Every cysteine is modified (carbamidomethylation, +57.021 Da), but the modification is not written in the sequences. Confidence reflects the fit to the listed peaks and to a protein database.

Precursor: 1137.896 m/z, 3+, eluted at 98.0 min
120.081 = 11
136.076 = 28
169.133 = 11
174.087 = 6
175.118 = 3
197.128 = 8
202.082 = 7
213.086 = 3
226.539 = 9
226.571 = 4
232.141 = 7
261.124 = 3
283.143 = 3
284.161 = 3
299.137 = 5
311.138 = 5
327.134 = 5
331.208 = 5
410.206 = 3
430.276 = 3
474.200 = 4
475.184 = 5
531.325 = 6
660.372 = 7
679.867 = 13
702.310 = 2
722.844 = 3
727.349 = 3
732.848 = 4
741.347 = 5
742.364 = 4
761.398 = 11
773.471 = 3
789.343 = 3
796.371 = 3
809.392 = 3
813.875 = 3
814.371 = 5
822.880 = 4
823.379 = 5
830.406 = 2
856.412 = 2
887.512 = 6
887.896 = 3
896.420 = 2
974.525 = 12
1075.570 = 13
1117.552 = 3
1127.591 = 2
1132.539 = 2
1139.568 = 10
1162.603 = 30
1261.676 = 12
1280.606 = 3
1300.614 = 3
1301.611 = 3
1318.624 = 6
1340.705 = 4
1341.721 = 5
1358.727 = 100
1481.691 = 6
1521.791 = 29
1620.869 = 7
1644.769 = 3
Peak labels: 175.12 -> y1 +R | 232.14 -> y2 +G | 331.21 -> y3 +V | 430.28 -> y4 +V | 531.33 -> y5 +T | 660.37 -> y6 +E | 974.53 -> y9 +SNI | 1075.57 -> y10 +T | 1162.60 -> y11 +S | 1261.68 -> y12 +V | 1358.73 -> y13 +P | 679.87 -> y13(2+) | 1521.79 -> y14 +Y | 761.40 -> y14(2+) | 1620.87 -> y15 +V | 202.08 -> b2 +NS | 299.14 -> b3 +P | 789.34 -> b7 | 1132.54 -> b10 +NKT | 1318.62 -> b12 +SV | 1481.69 -> b13 +Y | 741.35 -> b13(2+) | 1644.77 -> b14 +Y | 822.88 -> b14(2+) | 896.42 -> b15(2+) +F | 1340.71 -> y13-H2O | 1341.72 -> y13-NH3 | 1300.61 -> b12-H2O | 1301.61 -> b12-NH3 | 813.88 -> b14-H2O(2+) | 814.37 -> b14-NH3(2+) | 887.90 -> b15-NH3(2+) | 174.09 -> a2 | 169.13 -> PV-CO internal | 197.13 -> PV internal | 213.09 -> PD internal | 261.12 -> YP internal | 283.14 -> YF-CO internal | 284.16 -> PVS internal | 311.14 -> YF internal | 327.13 -> YY internal | 410.21 -> YFV internal | 474.20 -> YYF internal | 475.18 -> PDFD internal | 702.31 -> PDFDLN internal | 120.08 -> immonium F | 136.08 -> immonium Y | 823.38 -> b14(2+)+i
Match: NSPDFDLNKTSVYYFVYPVSTSNIETVVGR (prob. 99%)
PTMs: none
Monoisotopic mass: 3410.6671 Da
Bond coverage: 20 of 29
Protein match: Transcriptional regulator (Ferpe_0965, H9UC32)
Species: Fervidobacterium pennivorans
Measured neutral mass: 3410.666 Da
Order not fixed by the main ion series: N1-S2, D4-L7, N8-T10, S11-V12, S22-I24

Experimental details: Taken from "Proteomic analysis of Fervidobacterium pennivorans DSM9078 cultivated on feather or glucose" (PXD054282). Sample source (organism): Fervidobacterium pennivorans DSM 9078. Sample conditions: strain: DSM 9078; genome: CP003260. The digesting enzyme was trypsin. Tandem mass spectra were obtained on Orbitrap Exploris 480.